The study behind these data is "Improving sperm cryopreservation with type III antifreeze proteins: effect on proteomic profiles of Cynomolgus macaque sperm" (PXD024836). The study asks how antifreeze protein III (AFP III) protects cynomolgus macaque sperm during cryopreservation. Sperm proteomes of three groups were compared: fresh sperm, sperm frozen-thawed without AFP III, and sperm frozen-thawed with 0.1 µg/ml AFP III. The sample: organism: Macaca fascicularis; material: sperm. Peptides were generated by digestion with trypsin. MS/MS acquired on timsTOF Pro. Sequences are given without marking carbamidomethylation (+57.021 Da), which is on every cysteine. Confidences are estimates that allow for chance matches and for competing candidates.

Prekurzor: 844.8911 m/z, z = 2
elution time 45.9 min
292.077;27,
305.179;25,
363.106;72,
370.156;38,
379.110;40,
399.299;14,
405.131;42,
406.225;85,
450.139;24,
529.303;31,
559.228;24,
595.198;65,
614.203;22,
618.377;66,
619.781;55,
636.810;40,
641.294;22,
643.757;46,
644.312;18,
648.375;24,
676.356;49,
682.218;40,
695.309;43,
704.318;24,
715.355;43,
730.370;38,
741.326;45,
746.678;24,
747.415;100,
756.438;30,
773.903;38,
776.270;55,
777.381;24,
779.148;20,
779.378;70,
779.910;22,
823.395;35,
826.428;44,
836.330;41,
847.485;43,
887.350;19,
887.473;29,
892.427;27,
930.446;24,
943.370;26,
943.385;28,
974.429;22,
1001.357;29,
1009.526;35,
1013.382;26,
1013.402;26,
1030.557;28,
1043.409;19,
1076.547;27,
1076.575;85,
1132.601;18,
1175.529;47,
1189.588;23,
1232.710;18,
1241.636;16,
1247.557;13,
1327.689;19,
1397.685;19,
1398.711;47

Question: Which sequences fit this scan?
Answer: MCASYSELELVTSAK
Assignment confidence: 0.99

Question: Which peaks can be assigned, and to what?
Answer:
305.179  y3
406.225  y4
618.377  y6
747.415  y7
1076.575  y10
1397.685  y13
779.378  y14²⁺
292.077  b2
363.106  b3
450.139  b4
595.198  b5-H2O
682.218  b6-H2O

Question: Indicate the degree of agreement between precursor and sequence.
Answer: Taking 844.8971 as the calculated m/z, the error equals -7.1 ppm.

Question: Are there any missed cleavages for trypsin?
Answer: None were missed.

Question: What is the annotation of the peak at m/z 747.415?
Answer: Peak at m/z 747.415, assigned y7: the last 7 residues (ELVTSAK), charge 1+.